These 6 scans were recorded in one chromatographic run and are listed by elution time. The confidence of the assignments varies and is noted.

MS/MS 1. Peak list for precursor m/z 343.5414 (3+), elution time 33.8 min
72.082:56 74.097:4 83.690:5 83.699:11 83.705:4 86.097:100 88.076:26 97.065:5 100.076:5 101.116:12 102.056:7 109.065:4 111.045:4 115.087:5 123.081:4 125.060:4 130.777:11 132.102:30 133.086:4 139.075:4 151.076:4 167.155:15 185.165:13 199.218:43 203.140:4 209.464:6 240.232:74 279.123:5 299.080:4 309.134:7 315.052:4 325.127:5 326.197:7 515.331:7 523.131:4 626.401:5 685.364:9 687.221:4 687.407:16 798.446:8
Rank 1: VLREKEAAL (0.70); alternatively VKLREAEAI (0.20)
Measured neutral mass: 1027.602 Da
Fragment assignments, assuming the first: 132.102 [y(1)], 203.140 [y(2)], 626.401 [b(5)], 798.446 [y(7)-18], 185.165 [a(2)], 72.082 [imm. V], 86.097 [imm. L/I], 102.056 [imm. E]

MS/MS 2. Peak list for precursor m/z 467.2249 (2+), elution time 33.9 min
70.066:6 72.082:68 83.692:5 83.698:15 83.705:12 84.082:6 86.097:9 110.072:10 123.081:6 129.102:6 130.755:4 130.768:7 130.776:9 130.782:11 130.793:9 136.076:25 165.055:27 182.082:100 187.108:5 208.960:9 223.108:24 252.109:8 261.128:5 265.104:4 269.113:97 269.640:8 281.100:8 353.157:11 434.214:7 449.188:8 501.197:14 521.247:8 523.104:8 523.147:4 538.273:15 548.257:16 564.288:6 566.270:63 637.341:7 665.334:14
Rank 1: GGHTNVVSY (0.99)
Error: +0.1 ppm
Share of listed intensity explained: 65%
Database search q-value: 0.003
Measured neutral mass: 932.435 Da
Fragment assignments: 182.082 [y(1)], 269.113 [y(2)], 252.109 [b(3)], 353.157 [b(4)], 566.270 [b(6)], 665.334 [b(7)], 449.188 [b(5)-18], 548.257 [b(6)-18], 538.273 [a(6)], 637.341 [a(7)], 187.108 [internal-VS], 72.082 [imm. V], 110.072 [imm. H], 136.076 [imm. Y]

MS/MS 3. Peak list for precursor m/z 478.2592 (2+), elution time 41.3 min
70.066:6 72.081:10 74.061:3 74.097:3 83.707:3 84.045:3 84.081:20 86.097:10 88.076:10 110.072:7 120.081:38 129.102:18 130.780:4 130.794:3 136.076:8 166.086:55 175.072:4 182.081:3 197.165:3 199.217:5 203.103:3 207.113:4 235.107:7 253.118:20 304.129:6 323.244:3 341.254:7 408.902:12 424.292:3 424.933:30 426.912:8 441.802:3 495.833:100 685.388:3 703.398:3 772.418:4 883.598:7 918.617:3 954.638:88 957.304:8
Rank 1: KVITSSSSF (0.90)
Error: +1.7 ppm
Share of listed intensity explained: 34%
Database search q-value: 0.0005
Measured neutral mass: 954.504 Da
Fragment assignments: 166.086 [y(1)], 253.118 [y(2)], 341.254 [b(3)], 703.398 [b(7)], 235.107 [y(2)-18], 323.244 [b(3)-18], 424.292 [b(4)-18], 685.388 [b(7)-18], 772.418 [b(8)-18], 72.081 [imm. V], 74.061 [imm. T], 84.081 [imm. K-17], 86.097 [imm. L/I], 120.081 [imm. F]

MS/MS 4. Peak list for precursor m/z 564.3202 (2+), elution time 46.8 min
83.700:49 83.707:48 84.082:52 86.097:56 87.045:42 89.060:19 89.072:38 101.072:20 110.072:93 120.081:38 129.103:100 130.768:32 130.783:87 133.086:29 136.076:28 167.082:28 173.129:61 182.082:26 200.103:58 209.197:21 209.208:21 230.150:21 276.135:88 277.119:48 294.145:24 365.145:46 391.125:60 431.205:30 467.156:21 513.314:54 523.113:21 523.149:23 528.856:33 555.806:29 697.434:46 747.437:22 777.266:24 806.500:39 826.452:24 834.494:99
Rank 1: RIKDLAHQF (0.90)
Error: +1.0 ppm
Share of listed intensity explained: 42%
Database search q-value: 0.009
Measured neutral mass: 1126.626 Da
Fragment assignments: 294.145 [y(2)], 431.205 [y(3)], 513.314 [b(4)], 697.434 [b(6)], 834.494 [b(7)], 276.135 [y(2)-18], 277.119 [y(2)-17], 806.500 [a(7)], 555.806 [precursor-17(2+)], 84.082 [imm. K-17], 86.097 [imm. L/I], 101.072 [imm. Q], 110.072 [imm. H], 120.081 [imm. F]

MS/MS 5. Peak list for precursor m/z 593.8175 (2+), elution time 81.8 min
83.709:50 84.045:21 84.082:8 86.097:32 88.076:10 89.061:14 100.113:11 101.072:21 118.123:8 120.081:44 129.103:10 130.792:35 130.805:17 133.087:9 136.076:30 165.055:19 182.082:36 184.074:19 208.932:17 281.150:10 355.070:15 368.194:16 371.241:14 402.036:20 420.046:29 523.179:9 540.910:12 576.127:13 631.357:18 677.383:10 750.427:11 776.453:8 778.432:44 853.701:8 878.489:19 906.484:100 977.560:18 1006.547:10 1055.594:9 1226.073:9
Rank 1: TLRPYFQVY (0.99)
Error: +1.9 ppm
Share of listed intensity explained: 49%
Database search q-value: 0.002
Measured neutral mass: 1185.620 Da
Fragment assignments: 182.082 [y(1)], 281.150 [y(2)], 371.241 [b(3)], 631.357 [b(5)], 778.432 [b(6)], 906.484 [b(7)], 750.427 [a(6)], 878.489 [a(7)], 84.045 [imm. Q-17], 86.097 [imm. L/I], 101.072 [imm. Q], 120.081 [imm. F], 136.076 [imm. Y]

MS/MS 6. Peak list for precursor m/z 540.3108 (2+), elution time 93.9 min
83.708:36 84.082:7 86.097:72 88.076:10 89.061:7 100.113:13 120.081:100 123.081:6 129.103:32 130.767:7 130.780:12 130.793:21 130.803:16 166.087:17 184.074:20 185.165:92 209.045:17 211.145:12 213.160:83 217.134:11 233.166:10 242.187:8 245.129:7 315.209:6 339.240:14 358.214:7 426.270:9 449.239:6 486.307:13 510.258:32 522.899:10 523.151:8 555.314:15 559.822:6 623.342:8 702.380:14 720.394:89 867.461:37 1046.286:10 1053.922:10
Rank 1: VLFPLKSEF (0.99)
Error: +0.7 ppm
Share of listed intensity explained: 71%
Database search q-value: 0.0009
Measured neutral mass: 1078.607 Da
Fragment assignments: 166.087 [y(1)], 510.258 [y(4)], 623.342 [y(5)], 720.394 [y(6)], 867.461 [y(7)], 213.160 [b(2)], 702.380 [y(6)-18], 185.165 [a(2)], 211.145 [internal-PL], 217.134 [internal-FP-28], 242.187 [internal-LK], 245.129 [internal-FP], 339.240 [internal-PLK], 358.214 [internal-LFP], 426.270 [internal-PLKS], 486.307 [internal-FPLK], 555.314 [internal-PLKSE], 84.082 [imm. K-17], 86.097 [imm. L/I], 120.081 [imm. F]

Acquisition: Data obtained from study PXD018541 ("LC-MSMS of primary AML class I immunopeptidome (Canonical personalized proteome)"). In terms of species, the sample is from Homo sapiens. Experimental condition: material: leukemic blasts; clinical group: acute myeloid leukemia; extract: MHC class I peptides. Take into account that no protease digestion was applied to these peptides. The mass spectrometer was Q Exactive HF.